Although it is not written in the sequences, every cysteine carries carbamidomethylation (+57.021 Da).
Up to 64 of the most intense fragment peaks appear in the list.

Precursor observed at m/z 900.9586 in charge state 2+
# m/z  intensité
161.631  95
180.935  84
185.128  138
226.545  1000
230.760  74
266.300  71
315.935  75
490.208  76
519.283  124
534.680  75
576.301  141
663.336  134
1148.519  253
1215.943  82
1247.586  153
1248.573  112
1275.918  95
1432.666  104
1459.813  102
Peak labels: 519.283 = y5, 576.301 = y6, 663.336 = y7, 1148.519 = y12, 1247.586 = y13, 1432.666 = y15, 185.128 = b2
Candidate sequences:
- ALLANAVNGDAQSGPSTSK, probability 0.90
Modifications: none
Precursor error: +0.7 ppm
Explained intensity: 35%
Bond coverage: 7 of 18
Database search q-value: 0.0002
From protein: Actin-like ATPase domain-containing protein (FOMPIDRAFT_1036486, S8FRN3)
Protein positions: 44-62
Precursor neutral mass: 1799.903 Da
Residues whose order the peaks leave open: A1-L2, L3-A4, N5-A6, N8-Q12, P15-K19

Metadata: The specimen is from Fomitopsis pinicola. The peptides result from digestion with trypsin. For these measurements the instrument was Orbitrap Exploris 480.